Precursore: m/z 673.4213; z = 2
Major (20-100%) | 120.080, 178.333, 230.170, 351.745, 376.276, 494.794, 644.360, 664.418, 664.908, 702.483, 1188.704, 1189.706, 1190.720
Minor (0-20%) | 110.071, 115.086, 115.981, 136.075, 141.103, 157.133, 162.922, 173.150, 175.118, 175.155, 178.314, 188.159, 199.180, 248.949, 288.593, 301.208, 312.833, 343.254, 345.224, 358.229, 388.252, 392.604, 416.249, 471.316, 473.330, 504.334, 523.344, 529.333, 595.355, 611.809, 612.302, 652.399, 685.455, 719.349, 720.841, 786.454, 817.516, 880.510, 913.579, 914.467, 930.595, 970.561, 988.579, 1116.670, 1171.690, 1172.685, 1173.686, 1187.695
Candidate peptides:
* (tmt)-WLDGIRK(tmt), 75%
* other, 25%
Observed mass: 1344.828 Da
Assignments: prec-17^2 = 664.908, intact tag = 230.170, y4 = 702.483, y4^2 = 351.745, y1 = 376.276, b3 = 644.360, prec-18^2 = 664.418, b1 = 416.249, y6 = 930.595, y4-17 = 685.455, b2 = 529.333, b6 = 970.561, a1 = 388.252, y5 = 817.516

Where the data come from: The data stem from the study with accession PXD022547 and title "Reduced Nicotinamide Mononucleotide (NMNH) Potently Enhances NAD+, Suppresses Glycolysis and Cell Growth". Sample source (organism): Homo sapiens. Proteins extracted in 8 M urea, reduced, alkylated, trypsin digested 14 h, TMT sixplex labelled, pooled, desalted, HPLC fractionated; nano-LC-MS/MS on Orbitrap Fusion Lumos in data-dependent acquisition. Cleavage enzyme: trypsin. Data were collected with HCD fragmentation on Orbitrap Fusion Lumos.